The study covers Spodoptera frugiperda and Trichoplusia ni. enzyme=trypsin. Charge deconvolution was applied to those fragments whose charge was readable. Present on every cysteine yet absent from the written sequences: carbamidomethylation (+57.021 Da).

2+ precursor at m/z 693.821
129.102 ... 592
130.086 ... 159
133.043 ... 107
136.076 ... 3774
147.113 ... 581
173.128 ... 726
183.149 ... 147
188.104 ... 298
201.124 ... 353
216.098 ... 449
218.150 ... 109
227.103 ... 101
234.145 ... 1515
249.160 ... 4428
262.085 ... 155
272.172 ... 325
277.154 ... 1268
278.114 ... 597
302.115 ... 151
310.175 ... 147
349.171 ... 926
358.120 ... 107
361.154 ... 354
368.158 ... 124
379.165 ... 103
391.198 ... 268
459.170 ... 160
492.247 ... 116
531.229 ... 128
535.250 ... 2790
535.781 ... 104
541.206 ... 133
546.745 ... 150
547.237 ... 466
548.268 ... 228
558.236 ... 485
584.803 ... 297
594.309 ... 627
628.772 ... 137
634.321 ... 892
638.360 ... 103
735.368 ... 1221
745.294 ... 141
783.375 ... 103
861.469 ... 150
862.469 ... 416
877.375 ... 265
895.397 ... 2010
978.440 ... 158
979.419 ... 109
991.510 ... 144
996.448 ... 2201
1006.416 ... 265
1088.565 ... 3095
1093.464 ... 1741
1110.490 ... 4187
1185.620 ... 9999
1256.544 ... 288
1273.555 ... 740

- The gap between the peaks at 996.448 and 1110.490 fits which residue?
  The match is asparagine (N): gap 114.042, residue mass 114.043.

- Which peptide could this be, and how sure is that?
  * LYNTCTVWDSK 0.99

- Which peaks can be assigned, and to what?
  * 147.113 = y1
* 234.145 = y2
* 349.171 = y3
* 535.250 = y4
* 634.321 = y5
* 735.368 = y6
* 895.397 = y7
* 996.448 = y8
* 1110.490 = y9
* 1273.555 = y10
* 277.154 = b2
* 391.198 = b3
* 492.247 = b4
* 129.102 = y1-H2O
* 130.086 = y1-NH3
* 978.440 = y8-H2O
* 979.419 = y8-NH3
* 1093.464 = y9-NH3
* 546.745 = y9-H2O 2+
* 547.237 = y9-NH3 2+
* 628.772 = y10-NH3 2+
* 249.160 = a2
* 173.128 = int TV-CO
* 188.104 = int NT-CO
* 201.124 = int TV
* 216.098 = int NT
* 262.085 = int TC
* 278.114 = int YN
* 302.115 = int WD
* 361.154 = int CTV
* 379.165 = int YNT
* 133.043 = immonium C(cam)
* 136.076 = immonium Y

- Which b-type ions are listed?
  b2, b3 and b4.

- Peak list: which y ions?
  y1, y2, y3, y4, y5, y6, y7, y8, y9 and y10.